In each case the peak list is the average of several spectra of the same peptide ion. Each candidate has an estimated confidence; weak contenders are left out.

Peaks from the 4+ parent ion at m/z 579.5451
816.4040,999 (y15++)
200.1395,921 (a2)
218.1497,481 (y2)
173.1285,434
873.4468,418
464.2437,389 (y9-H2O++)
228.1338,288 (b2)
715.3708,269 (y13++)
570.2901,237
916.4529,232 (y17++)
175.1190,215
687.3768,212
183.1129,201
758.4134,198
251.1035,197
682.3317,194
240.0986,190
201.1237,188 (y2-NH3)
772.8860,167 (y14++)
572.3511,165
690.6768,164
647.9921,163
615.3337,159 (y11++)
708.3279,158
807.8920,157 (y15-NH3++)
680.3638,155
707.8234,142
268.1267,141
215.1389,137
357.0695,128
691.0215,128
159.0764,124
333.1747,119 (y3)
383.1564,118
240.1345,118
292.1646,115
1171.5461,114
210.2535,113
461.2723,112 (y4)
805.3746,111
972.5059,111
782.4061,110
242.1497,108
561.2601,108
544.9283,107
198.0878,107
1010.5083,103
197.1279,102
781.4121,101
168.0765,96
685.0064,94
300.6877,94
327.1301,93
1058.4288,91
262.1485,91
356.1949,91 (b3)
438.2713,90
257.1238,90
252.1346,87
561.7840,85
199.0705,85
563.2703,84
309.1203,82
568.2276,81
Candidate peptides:
#1 NLQQSISDAEQRGENALKDAK, 0.99
Modified residues: none
Backbone bonds with an ion: 10 of 20
From protein: Keratin, type II cytoskeletal 1 (KRT1, P04264)
Protein positions: 421-441
Taxon: Homo sapiens
Order not shown by the fragments: N1-L2, S5-I6, A9-E10, Q11-L17, A20-K21

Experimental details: Source organism: Homo sapiens. Tandem mass spectra were obtained by HCD.